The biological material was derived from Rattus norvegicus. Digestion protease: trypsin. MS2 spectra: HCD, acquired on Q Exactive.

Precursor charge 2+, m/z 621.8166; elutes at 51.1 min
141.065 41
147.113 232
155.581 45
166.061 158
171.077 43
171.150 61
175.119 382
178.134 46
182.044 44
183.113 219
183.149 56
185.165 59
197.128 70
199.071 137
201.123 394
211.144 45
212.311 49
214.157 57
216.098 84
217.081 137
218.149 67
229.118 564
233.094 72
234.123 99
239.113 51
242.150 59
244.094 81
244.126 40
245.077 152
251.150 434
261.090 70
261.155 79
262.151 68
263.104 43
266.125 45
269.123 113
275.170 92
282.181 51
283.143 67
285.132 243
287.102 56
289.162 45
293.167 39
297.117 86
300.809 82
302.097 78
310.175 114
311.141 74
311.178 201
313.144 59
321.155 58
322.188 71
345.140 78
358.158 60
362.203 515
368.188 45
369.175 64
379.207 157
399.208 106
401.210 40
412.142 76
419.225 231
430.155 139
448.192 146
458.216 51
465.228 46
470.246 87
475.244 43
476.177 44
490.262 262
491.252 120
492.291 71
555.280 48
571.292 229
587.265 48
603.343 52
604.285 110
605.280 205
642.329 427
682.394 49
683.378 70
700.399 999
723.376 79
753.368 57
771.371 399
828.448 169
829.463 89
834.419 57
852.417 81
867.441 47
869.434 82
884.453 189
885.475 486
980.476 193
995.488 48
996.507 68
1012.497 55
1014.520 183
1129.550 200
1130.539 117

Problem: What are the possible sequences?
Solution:
* LDQ[Deamidated]GGAPLAGTNK | highly likely, 90%

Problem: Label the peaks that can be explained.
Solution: 147.113 [y1]; 201.123 [a2]; 229.118 [b2]; 242.150 [int(LAG)]; 244.094 [int(Q[Deamidated]GG)]; 244.126 [y2-NH3]; 261.155 [y2]; 282.181 [int(APL)]; 293.167 [y6-H2O++]; 302.097 [int(DQ[Deamidated]G)]; 358.158 [b3]; 362.203 [y3]; 401.210 [y4-H2O]; 419.225 [y4]; 490.262 [y5]; 603.343 [y6]; 682.394 [y7-H2O]; 683.378 [y7-NH3]; 700.399 [y7]; 753.368 [b8]; 828.448 [y9]; 885.475 [y10]; 996.507 [y11-H2O]; 1014.520 [y11]; 1129.550 [y12]

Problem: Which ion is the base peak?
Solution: It is y7 at m/z 700.399: the last 7 residues (PLAGTNK), charge 1+.

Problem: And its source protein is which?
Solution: Fructose-bisphosphate aldolase B (Aldob, P00884), residues 109 to 121.

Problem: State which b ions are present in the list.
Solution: b2, b3 and b8.